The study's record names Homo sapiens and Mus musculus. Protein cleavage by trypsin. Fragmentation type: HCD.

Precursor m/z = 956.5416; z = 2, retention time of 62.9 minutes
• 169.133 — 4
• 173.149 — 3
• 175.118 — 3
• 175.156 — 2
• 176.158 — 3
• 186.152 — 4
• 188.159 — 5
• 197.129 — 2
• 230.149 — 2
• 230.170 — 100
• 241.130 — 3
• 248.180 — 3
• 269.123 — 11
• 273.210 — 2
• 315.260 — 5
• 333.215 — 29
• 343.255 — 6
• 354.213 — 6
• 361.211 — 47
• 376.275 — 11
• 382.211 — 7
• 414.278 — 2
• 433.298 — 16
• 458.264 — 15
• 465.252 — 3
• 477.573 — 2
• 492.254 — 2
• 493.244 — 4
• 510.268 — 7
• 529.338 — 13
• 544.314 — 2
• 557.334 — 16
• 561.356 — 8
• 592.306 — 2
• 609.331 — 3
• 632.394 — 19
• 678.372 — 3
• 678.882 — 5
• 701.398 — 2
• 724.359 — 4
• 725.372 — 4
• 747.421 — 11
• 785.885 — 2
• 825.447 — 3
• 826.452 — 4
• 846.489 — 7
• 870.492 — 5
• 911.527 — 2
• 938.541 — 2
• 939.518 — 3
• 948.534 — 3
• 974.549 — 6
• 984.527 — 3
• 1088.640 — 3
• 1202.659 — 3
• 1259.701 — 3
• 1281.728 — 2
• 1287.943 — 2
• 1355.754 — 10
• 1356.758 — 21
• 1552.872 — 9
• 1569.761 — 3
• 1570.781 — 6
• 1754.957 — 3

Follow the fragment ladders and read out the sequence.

The neutral mass is 1911.069 Da for the 2+ precursor at m/z 956.5416.

Stepping through the y ions from the C-terminus, beginning from water plus a proton (19.018):
y1 376.275: +357.257 = K(+229.16)
y2 433.298: +57.023 = G
y3 561.356: +128.058 = Q
y4 632.394: +71.038 = A
y5 747.421: +115.027 = D
y6 846.489: +99.068 = V
y7 974.549: +128.060 = Q
y(n) 1355.754: +381.205 = a gap that this step does not resolve
MH+ - last y ion: 556.32 = a gap that this step does not resolve

b series, read from the N-terminus, starting from a proton (1.007):
b1 361.211: +360.204 = M with the terminal +229.16
b2 458.264: +97.053 = P
b3 557.334: +99.070 = V
b(n) 825.447: +268.113 = a gap that could be H + M
b(n) 938.541: +113.094 = L/I

Partial sequence: (tmt)-MPV[gap 268.113]LQVDAQGK(tmt). L is written for L/I.

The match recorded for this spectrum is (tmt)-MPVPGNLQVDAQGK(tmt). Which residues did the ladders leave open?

268.113 = PGN (calculated 268.117)
The peptide's calculated mass is 1911.065 Da.

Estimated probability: 0.99
What each peak is:
m/z 169.133: int(PV-CO)
m/z 197.129: int(PV)
m/z 230.170: tag ion
m/z 269.123: int(PGN)
m/z 333.215: a1
m/z 361.211: b1
m/z 376.275: y1
m/z 382.211: int(PGNL)
m/z 433.298: y2
m/z 458.264: b2
m/z 510.268: int(PGNLQ)
m/z 529.338: a3
m/z 544.314: y8(2+)
m/z 557.334: b3
m/z 561.356: y3
m/z 632.394: y4
m/z 747.421: y5
m/z 825.447: b6
m/z 846.489: y6
m/z 938.541: b7
m/z 974.549: y7
m/z 1355.754: y11